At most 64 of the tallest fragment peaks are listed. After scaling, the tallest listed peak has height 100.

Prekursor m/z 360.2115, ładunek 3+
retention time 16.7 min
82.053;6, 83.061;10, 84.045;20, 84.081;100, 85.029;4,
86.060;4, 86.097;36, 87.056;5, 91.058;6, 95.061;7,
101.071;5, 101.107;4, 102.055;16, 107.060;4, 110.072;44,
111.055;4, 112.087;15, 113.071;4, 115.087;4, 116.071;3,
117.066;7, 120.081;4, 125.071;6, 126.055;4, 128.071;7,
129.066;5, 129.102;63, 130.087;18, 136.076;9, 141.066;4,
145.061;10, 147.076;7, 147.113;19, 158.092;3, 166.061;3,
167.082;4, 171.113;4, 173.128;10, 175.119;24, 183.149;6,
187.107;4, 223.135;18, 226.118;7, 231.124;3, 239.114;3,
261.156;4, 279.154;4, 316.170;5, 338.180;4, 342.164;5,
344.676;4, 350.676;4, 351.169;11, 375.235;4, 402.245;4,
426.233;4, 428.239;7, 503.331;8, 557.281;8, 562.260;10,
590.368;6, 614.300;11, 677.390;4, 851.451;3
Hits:
1. KVSSSSSLRK 99%
Modifications: none | Monoisotopic mass: 1077.6142 Da | Precursor mass error: -1.4 ppm | Matched intensity: 42% | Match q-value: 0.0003 | Neutral mass: 1077.613 Da
What each peak is:
84.081 imm. K-NH3
86.097 imm. L/I
101.107 a1
112.087 imm. R-NH3
129.102 y1-H2O
130.087 y1-NH3
147.113 y1
426.233 y8 2+
503.331 y4
590.368 y5
677.390 y6
851.451 y8

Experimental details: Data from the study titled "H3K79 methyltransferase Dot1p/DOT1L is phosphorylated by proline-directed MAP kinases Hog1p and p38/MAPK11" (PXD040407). Species: Saccharomyces cerevisiae. Sample conditions: material: purified Dot1p protein (gel band). Protease used: trypsin. Spectra were acquired on Q Exactive HF.